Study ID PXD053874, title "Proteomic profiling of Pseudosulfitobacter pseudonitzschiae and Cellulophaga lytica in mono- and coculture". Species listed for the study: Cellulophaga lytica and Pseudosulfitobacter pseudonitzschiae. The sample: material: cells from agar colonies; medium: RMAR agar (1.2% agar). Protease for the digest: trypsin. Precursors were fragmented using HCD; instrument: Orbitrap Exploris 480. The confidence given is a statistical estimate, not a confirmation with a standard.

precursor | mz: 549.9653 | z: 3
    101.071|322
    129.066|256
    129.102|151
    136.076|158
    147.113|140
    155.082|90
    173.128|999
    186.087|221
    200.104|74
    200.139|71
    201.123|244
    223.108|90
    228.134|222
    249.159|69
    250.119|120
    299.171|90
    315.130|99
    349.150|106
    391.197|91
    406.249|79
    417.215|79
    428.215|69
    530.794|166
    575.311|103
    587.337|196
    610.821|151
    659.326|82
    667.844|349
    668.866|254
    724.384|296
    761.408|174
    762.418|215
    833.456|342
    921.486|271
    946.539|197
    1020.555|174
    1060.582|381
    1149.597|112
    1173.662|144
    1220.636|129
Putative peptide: SIINAEVSMKEWLK
Probability: 99%
Could also be: none
Modified residues: none
Molecular formula: C74H122N18O22S
Calculated monoisotopic mass: 1646.8702 Da
Precursor mass error: +2.4 ppm
Matched intensity: 51%
Protein: Glycine--tRNA ligase (glyQS, F0RFH7)
Organism: Cellulophaga lytica
Neutral mass: 1646.874 Da
Stretches of unproven order: S1-I2, S8-L13
Explained peaks: 173.13 (a2), 667.84 (y11^2), 724.38 (y12^2), 921.49 (y7), 201.12 (b2), 228.13 (int(IN)), 186.09 (int(NA)), 1020.56 (y8), 129.10 (y1-H2O), 610.82 (y10^2), 147.11 (y1), 1220.64 (y10), 1149.60 (y9), 315.13 (int(NAE)), 299.17 (int(INA)), 659.33 (y11-NH3^2), 200.14 (int(IN-CO)), 428.22 (int(INAE))
Further peaks fit a co-eluting peptide: GAANYLNLANEIMKK, charge 3, m/z 550.63; its peaks: 129.07 (b2), 200.10 (b3), 406.25 (y3), 762.42 (y6), 833.46 (y7), 946.54 (y8), 1060.58 (y9), 1173.66 (y10)